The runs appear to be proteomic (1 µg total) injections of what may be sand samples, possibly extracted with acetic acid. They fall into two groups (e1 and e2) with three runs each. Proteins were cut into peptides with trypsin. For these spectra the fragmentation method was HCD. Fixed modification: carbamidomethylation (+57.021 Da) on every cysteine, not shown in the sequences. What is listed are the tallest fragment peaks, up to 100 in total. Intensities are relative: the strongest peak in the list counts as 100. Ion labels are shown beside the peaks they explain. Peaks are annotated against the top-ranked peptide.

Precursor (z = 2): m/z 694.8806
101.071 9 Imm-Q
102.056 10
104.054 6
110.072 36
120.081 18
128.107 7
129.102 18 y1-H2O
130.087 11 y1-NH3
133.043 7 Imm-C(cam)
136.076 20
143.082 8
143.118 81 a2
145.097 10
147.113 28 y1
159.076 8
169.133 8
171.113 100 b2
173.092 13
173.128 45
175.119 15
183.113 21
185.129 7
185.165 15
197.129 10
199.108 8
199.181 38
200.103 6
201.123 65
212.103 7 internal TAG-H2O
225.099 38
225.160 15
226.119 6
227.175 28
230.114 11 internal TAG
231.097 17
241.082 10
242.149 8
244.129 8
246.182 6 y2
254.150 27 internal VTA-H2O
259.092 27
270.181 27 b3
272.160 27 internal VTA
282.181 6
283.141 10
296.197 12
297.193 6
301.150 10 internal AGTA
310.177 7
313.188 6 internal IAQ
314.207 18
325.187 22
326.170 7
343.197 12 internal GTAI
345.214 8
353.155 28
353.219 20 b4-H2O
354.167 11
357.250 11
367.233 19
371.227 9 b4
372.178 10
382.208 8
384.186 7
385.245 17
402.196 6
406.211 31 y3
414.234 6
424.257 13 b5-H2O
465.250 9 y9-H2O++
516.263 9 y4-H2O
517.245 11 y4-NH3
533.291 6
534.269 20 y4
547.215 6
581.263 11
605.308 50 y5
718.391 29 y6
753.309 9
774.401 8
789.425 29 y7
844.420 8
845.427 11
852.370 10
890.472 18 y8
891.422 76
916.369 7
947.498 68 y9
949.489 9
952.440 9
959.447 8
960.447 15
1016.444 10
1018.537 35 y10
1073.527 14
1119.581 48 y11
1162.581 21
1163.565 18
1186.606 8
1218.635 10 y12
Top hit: AVVTAGTAIAQCVK
Probability: 99%
Mods: only the fixed ones; Chemical formula: C59H105N17O19S; Theoretical neutral mass: 1387.7493 Da; Precursor mass error: -1.9 ppm; Intensity explained: 44%; Cleavages seen: 12 of 13; Residues the ladder does not order: A1-V2